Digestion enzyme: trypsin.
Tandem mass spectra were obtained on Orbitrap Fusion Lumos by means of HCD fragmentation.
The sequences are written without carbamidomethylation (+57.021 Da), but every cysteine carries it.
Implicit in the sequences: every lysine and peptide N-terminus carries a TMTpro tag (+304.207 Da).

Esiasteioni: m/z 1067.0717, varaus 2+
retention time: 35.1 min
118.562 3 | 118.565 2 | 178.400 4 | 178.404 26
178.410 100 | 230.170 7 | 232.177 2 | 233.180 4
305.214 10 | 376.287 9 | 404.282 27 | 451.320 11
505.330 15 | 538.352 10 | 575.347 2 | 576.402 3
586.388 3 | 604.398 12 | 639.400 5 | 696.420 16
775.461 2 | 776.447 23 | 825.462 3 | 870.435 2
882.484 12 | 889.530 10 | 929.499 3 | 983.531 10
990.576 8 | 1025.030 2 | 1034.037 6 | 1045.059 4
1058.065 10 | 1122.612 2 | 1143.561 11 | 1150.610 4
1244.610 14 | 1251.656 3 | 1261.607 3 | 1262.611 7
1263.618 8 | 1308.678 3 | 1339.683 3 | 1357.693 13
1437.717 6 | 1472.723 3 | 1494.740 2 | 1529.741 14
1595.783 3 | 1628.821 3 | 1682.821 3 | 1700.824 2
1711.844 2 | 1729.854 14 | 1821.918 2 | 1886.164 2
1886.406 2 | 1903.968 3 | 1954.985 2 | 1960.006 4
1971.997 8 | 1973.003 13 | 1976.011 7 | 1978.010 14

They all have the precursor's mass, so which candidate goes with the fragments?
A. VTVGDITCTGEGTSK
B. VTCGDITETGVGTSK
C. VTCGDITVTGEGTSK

Selected: A, VTVGDITCTGEGTSK.

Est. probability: 99%
Peaks accounted for: 404.28 b1, 776.45 b5, 696.42 y4, 505.33 b2, 1729.85 y14, 1244.61 y9, 1529.74 y12, 1357.69 y10, 604.40 b3, 882.48 y6, 1143.56 y8, 451.32 y1, 889.53 b6, 1058.07 p-H2O 2+, 983.53 y7, 305.21 intact tag, 538.35 y2, 376.29 a1, 990.58 b7, 1437.72 b11, 639.40 y3, 1150.61 b8, 1251.66 b9, 1595.78 b13, 1682.82 b14, 825.46 y5, 576.40 a3, 1472.72 y11, 586.39 b3-H2O, 1628.82 y13, 1339.68 y10-H2O, 1308.68 b10, 1494.74 b12, 1711.84 y14-H2O, 1122.61 a8